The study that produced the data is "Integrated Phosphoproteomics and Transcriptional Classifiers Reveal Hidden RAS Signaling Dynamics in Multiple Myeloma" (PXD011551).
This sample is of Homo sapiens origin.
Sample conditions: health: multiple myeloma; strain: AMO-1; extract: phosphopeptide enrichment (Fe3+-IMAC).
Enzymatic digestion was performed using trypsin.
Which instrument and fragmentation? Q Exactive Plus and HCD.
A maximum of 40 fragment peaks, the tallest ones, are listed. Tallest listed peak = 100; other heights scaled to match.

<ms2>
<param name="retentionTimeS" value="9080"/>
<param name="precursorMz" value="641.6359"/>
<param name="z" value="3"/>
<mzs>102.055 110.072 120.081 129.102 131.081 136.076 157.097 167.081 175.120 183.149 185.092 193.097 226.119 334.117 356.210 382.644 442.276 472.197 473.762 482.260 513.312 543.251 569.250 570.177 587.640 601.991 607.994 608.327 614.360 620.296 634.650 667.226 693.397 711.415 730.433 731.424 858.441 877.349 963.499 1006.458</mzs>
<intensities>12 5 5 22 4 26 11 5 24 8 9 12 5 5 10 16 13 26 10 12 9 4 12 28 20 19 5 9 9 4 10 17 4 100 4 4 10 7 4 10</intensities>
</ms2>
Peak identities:
175.120,y1 +R
442.276,y4 +PGL
513.312,y5 +A
614.360,y6 +T
711.415,y7 +P
356.210,y7^2
858.441,y8 +M[Oxidation]
570.177,b4
667.226,b5 +P
334.117,b5^2
382.644,b6^2 +P
693.397,y7-H2O
472.197,b4-H3PO4
569.250,b5-H3PO4
620.296,p-CH4SO^3
226.119,int APG
Best hit: RMS[Phospho]DPPLSTM[Oxidation]PTAPGLR
Assignment confidence: firm, 99%
Could also be: none close
Chemical formula: C77H132N23O28PS2
Error: +3.5 ppm
Source protein: SH3 domain-binding protein 2 (SH3BP2, P78314)
Order taken from the database: R1-D4, L7-T9, P14-L16